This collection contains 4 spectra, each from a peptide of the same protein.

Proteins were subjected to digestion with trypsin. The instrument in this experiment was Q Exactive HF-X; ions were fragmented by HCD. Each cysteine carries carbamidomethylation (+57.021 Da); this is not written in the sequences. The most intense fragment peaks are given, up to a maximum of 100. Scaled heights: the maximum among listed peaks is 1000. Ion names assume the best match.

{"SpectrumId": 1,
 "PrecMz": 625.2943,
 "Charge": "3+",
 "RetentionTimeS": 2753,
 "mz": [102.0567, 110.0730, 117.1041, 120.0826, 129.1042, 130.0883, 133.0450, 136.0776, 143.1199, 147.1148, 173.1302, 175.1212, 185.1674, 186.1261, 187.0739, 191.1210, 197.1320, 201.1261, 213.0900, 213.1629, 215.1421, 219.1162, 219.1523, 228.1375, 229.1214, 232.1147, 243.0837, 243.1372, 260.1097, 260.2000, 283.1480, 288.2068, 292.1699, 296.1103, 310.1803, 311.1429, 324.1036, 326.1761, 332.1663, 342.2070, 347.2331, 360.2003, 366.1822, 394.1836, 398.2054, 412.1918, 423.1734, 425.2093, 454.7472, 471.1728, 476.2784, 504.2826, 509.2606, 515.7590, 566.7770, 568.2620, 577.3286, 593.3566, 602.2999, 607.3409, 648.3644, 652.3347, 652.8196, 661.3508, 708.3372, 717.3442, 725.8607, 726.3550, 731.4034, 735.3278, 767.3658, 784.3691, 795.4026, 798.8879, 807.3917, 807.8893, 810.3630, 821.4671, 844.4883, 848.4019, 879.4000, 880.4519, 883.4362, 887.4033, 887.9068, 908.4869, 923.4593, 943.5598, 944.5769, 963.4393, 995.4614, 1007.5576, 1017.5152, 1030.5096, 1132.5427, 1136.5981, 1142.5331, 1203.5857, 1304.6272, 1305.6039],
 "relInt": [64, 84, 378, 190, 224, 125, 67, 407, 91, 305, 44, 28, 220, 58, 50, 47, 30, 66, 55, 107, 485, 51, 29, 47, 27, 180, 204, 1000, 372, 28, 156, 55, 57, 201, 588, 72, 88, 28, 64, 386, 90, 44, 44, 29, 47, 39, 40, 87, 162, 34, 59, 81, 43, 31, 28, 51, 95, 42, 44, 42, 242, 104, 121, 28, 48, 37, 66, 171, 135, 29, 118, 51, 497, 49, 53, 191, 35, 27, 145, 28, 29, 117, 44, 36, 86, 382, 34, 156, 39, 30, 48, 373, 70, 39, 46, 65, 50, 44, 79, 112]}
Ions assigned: y1 = 147.1148; y2 = 310.1803; y3 = 425.2093; y5 = 652.3347; y6 = 767.3658; y7 = 880.4519; y8 = 1017.5152; y8++ = 509.2606; y9 = 1132.5427; y9++ = 566.7770; y10 = 1203.5857; y10++ = 602.2999; y11 = 1304.6272; y11++ = 652.8196; y12++ = 726.3550; y13++ = 807.8893; y14++ = 887.9068; b2 = 260.1097; b3 = 423.1734; y1-H2O = 129.1042; y1-NH3 = 130.0883; y2-H2O = 292.1699; y12-H2O++ = 717.3442; y13-H2O++ = 798.8879; y14-NH3++ = 879.4000; a2 = 232.1147; int N[Deamidated]HI = 366.1822; int YFT-H2O = 394.1836; int YFT = 412.1918; int CYF = 471.1728; imm(H) = 110.0730; imm(F) = 120.0826; imm(C(cam)) = 133.0450; imm(Y) = 136.0776
Best candidate: VCYFTAN[Deamidated]HIDNIDYK (0.99)

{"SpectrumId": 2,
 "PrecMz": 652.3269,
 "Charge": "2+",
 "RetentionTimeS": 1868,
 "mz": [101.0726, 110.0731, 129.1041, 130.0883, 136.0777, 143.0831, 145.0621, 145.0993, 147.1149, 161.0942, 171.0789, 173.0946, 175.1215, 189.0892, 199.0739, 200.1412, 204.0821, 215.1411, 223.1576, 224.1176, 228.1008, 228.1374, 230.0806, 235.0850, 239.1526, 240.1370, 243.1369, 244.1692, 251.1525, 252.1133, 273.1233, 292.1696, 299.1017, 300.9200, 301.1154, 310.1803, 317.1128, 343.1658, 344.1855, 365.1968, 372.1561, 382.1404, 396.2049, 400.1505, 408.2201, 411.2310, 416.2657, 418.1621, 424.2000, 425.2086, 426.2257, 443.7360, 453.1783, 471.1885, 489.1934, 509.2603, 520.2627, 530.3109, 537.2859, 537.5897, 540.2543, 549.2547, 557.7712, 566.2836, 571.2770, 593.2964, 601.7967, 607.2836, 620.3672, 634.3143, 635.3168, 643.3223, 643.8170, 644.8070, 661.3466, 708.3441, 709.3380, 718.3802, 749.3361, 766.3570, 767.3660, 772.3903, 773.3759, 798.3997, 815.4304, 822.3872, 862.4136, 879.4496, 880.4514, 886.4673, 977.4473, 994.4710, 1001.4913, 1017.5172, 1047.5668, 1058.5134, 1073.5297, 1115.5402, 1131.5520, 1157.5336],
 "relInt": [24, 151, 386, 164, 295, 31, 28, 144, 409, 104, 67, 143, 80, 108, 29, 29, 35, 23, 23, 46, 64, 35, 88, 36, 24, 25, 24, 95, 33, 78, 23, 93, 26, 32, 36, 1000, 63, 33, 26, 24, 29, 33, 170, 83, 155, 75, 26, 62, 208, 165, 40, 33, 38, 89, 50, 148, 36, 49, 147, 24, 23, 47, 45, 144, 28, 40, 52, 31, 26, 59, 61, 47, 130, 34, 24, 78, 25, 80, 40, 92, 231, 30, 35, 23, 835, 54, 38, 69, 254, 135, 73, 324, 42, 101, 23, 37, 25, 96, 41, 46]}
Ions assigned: y1 = 147.1149; y2 = 310.1803; y3 = 425.2086; y6 = 767.3660; y7 = 880.4514; y8 = 1017.5172; y8++ = 509.2603; y9 = 1131.5520; y9++ = 566.2836; y10++ = 601.7967; b2 = 173.0946; b4 = 424.2000; b5 = 537.2859; b7 = 766.3570; b8 = 879.4496; b9 = 994.4710; b10 = 1157.5336; y1-H2O = 129.1041; y1-NH3 = 130.0883; y2-H2O = 292.1696; y5-NH3 = 635.3168; y9-NH3++ = 557.7712; b5-NH3 = 520.2627; b7-NH3 = 749.3361; b8-NH3 = 862.4136; b9-NH3 = 977.4473; a2 = 145.0993; a4 = 396.2049; prec-H2O++ = 643.3223; prec-NH3++ = 643.8170; int NI-CO = 200.1412; int HI-CO = 223.1576; int NH-CO = 224.1176; int NI = 228.1374; int DN = 230.0806; int HI = 251.1525; int NH = 252.1133; int IDN = 343.1658; int NHI = 365.1968; imm(H) = 110.0731; imm(Y) = 136.0777
Best candidate: TANHIDNIDYK (0.99)

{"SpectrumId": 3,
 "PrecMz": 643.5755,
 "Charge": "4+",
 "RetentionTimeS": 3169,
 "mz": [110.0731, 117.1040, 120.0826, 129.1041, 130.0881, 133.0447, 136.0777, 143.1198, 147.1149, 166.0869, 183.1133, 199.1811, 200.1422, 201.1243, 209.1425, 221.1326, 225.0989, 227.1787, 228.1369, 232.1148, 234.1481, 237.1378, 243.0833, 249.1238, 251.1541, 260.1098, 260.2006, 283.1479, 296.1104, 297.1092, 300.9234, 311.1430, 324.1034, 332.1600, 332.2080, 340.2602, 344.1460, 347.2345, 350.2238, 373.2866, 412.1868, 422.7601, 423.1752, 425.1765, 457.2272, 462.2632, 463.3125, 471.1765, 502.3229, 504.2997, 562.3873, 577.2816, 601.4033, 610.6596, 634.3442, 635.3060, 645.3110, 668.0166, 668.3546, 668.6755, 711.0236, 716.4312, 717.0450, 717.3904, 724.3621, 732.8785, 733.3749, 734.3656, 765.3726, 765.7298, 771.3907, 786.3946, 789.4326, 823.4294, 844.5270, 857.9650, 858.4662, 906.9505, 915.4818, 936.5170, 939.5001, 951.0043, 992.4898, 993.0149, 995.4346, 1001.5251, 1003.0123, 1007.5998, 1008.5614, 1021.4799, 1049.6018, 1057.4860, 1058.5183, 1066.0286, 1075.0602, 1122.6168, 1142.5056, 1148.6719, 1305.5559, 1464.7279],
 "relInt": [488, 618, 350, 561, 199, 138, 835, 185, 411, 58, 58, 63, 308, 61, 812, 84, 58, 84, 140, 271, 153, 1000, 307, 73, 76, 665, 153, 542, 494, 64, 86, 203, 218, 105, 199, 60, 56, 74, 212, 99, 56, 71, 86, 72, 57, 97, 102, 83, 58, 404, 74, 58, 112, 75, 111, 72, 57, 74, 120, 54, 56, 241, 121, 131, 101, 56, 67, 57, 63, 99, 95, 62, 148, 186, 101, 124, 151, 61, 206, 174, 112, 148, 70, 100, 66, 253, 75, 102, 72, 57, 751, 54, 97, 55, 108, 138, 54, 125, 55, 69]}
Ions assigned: y1 = 147.1149; y2 = 260.2006; y3 = 373.2866; y4 = 502.3229; y5 = 601.4033; y6 = 716.4312; y7 = 844.5270; y7++ = 422.7601; y8 = 1007.5998; y8++ = 504.2997; y9 = 1122.6168; y13++ = 789.4326; y14++ = 857.9650; y15++ = 915.4818; y15+++ = 610.6596; y16++ = 951.0043; y16+++ = 634.3442; y17++ = 1001.5251; y17+++ = 668.0166; y18++ = 1075.0602; y18+++ = 717.0450; y19+++ = 771.3907; b2 = 260.1098; b3 = 423.1752; y1-H2O = 129.1041; y1-NH3 = 130.0881; y17-NH3++ = 993.0149; a2 = 232.1148; int CYF = 471.1765; imm(H) = 110.0731; imm(F) = 120.0826; imm(C(cam)) = 133.0447; imm(Y) = 136.0777; y17+++ M+1 = 668.3546; y14++ M+1 = 858.4662
Best candidate: VCYFTAN[Deamidated]HIDNIDYKDVELLK (0.90); else VCYFTANHIDN[Deamidated]IDYKDVELLK (0.05)
Too few site-determining ions to place the modification firmly.

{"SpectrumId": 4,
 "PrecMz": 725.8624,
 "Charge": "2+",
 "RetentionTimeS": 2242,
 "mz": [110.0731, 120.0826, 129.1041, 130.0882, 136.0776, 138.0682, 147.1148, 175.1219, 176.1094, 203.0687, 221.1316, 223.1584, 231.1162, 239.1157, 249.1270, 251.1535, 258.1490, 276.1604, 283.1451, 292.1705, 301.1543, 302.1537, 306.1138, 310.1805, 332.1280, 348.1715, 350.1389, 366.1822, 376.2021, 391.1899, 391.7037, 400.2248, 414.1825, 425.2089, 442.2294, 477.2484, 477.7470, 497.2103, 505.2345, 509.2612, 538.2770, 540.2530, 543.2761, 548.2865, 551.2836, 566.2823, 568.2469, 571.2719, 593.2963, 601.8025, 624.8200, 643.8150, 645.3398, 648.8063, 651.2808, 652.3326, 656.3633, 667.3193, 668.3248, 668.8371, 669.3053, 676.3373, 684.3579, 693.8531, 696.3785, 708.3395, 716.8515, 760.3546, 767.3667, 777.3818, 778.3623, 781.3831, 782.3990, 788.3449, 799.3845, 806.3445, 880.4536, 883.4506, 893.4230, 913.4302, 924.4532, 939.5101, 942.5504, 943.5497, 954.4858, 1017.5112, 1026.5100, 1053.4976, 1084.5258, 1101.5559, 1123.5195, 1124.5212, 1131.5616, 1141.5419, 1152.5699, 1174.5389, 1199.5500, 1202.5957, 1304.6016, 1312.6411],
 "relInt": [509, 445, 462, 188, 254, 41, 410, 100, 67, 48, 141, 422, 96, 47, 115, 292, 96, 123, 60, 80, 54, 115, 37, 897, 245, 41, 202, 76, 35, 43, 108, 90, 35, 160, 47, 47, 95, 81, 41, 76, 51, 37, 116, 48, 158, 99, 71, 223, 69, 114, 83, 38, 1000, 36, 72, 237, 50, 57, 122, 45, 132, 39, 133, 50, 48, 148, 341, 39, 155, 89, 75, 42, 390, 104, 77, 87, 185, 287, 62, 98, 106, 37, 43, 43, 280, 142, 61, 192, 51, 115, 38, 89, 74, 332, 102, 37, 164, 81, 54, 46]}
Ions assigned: y1 = 147.1148; y2 = 310.1805; y3 = 425.2089; y5 = 652.3326; y6 = 767.3667; y7 = 880.4536; y8 = 1017.5112; y8++ = 509.2612; y9 = 1131.5616; y9++ = 566.2823; y10 = 1202.5957; y10++ = 601.8025; b2 = 249.1270; b5 = 571.2719; b6 = 684.3579; b7 = 799.3845; b8 = 913.4302; b9 = 1026.5100; b10 = 1141.5419; b11 = 1304.6016; y1-H2O = 129.1041; y1-NH3 = 130.0882; y11-NH3++ = 643.8150; b2-H2O = 231.1162; b3-H2O = 302.1537; b7-H2O++ = 391.1899; b10-NH3 = 1124.5212; a2 = 221.1316; a3 = 292.1705; a5 = 543.2761; a6 = 656.3633; prec-H2O++ = 716.8515; int HI-CO = 223.1584; int HI = 251.1535; int HID = 366.1822; imm(H) = 110.0731; imm(F) = 120.0826; imm(Y) = 136.0776
Best candidate: FTANHIDNIDYK (0.99)

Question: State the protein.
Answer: Small ribosomal subunit protein bS18 (rpsR, A0AAW9K6A3, Carnobacterium maltaromaticum).

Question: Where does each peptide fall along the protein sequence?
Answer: VCYFTANHIDNIDYK (14-28), VCYFTANHIDNIDYKDVELLK (14-34), FTANHIDNIDYK (17-28), TANHIDNIDYK (18-28).

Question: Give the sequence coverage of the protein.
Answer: 21 of 78 amino acid residues (27%).